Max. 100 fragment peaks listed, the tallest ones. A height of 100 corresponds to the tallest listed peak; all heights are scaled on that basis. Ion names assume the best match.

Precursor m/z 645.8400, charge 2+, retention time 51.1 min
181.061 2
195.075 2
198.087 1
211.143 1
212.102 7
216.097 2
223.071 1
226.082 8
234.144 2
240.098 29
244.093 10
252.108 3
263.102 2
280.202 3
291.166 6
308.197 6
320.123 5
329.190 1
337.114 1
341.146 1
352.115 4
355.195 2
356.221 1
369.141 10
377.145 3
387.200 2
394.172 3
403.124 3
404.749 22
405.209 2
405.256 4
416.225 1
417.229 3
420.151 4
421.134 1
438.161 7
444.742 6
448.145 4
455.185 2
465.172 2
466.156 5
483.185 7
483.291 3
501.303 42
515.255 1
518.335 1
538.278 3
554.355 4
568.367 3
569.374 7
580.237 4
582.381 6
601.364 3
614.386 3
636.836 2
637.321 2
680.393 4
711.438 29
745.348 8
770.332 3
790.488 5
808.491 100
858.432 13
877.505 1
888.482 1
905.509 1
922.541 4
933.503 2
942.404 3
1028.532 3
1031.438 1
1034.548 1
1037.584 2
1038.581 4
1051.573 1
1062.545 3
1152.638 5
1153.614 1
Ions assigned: 234.144 y2, 291.166 y3, 501.303 y5, 614.386 y6, 711.438 y7, 356.221 y7²⁺, 808.491 y8, 404.749 y8²⁺, 922.541 y9, 1051.573 y10, 240.098 b2, 369.141 b3, 483.185 b4, 580.237 b5, 483.291 y5-H2O, 790.488 y8-H2O, 905.509 y9-NH3, 1034.548 y10-NH3, 223.071 b2-NH3, 352.115 b3-NH3, 465.172 b4-H2O, 466.156 b4-NH3, 212.102 a2, 341.146 a3, 455.185 a4, 636.836 precursor-H2O²⁺, 637.321 precursor-NH3²⁺, 211.143 internal PL, 216.097 internal EN-CO, 226.082 internal EN-H2O, 244.093 internal EN, 308.197 internal PPL, 355.195 internal PLGS, 518.335 internal PPLPL
Potential peptides:
  (-17.03)-QQENPPLPLGSK: firm
Modifications: cyclisation to pyroglutamate on the N-terminus | Theoretical neutral mass: 1289.6616 Da | Intensity explained: 69% | Bond coverage: 8 of 11 | Source protein: Kunitz-type protease inhibitor 2 (SPINT2, O43291) | Position in protein: 186-197

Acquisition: The biological source of the sample is Homo sapiens. The sample: material: exosomes (extracellular vesicles) from AML blasts; clinical group: acute myeloid leukemia; method: LC-MS/MS, Q Exactive. The proteins had been digested by trypsin. Acquired with HCD fragmentation.